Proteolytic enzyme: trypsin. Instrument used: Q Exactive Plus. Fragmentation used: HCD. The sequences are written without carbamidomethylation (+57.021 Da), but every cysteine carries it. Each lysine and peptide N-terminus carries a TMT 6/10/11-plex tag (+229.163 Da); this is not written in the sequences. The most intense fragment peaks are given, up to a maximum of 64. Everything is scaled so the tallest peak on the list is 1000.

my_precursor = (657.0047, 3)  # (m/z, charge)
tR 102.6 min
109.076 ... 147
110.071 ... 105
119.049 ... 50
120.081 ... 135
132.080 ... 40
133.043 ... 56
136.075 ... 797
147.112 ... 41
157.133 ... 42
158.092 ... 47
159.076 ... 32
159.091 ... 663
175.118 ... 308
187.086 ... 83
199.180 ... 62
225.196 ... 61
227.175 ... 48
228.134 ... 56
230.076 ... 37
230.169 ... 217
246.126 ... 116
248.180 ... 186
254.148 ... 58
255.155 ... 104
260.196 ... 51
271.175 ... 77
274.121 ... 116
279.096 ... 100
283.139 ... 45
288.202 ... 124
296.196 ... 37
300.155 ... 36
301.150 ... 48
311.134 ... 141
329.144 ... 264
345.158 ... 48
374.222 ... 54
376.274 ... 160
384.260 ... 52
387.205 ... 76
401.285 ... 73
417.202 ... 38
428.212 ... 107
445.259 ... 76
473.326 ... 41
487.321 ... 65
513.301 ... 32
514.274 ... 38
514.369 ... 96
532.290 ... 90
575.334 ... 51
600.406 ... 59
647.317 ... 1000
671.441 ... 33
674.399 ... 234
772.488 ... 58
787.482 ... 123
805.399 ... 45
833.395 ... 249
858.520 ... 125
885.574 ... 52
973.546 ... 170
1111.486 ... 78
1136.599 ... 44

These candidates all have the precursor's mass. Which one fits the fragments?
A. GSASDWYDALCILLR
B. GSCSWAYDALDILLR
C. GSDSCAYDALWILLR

A fits best.

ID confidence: 99%
Peak annotations:
- C(cam) immonium, 133.043
- Y immonium, 136.075
- y1-NH3, 158.092
- int SA, 159.076
- W immonium, 159.091
- y1, 175.118
- int IL-CO, 199.180
- int IL, 227.175
- whole tag, 230.169
- int LC-CO, 246.126
- y2-NH3, 271.175
- int LC, 274.121
- int YD, 279.096
- y2, 288.202
- int DAL, 300.155
- int ALC, 345.158
- b2, 374.222
- y3-NH3, 384.260
- int LCI, 387.205
- y3, 401.285
- b3, 445.259
- y4, 514.369
- b4, 532.290
- b5, 647.317
- y5, 674.399
- y6, 787.482
- a6, 805.399
- b6, 833.395
- y7, 858.520
- y8, 973.546
- b8, 1111.486
- y9, 1136.599